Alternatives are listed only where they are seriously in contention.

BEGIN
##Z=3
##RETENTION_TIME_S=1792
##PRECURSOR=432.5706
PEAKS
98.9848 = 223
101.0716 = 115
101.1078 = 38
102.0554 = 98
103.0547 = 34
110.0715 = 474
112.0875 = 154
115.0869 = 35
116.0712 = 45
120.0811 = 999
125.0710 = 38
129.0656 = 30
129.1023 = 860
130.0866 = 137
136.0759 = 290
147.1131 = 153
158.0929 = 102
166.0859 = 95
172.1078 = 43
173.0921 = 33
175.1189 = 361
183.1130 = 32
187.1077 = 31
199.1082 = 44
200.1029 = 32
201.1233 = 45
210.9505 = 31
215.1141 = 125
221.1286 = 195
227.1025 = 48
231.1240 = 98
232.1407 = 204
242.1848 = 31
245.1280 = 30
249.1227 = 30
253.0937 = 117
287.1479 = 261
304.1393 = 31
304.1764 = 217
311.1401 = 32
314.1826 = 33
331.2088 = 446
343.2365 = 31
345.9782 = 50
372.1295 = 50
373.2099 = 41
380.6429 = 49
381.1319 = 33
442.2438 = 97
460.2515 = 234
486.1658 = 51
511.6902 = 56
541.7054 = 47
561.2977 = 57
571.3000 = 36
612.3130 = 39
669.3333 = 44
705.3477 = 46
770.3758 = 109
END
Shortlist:
1) KLTFTGSTEVGR (almost certain, 99%)
Explained intensity: 41%
Source protein: Succinate semialdehyde dehydrogenase (SAMN04488557_1913, A0A1I7NF50)
Position in protein: 227-238
Order taken from the database: K1-L2, F4-T5, G6-S7
Ions assigned:
- a(1), 101.11
- imm E, 102.06
- imm R-17, 112.09
- imm F, 120.08
- y(1)-17, 158.09
- y(1), 175.12
- y(2)-17, 215.11
- y(2), 232.14
- b(2), 242.18
- y(3)-17, 314.18
- y(3), 331.21
- b(3), 343.24
- y(4)-18, 442.24
- y(4), 460.25
- y(5), 561.30
- y(7), 705.35

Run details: Source species: Hyphomicrobium sp. MC8b. Sample conditions: strain: MC8b; material: cells; medium: mineral minimal medium; time: exponential phase; genome: PRJEB40967. Cleavage enzyme: trypsin. Source instrument: Q Exactive HF.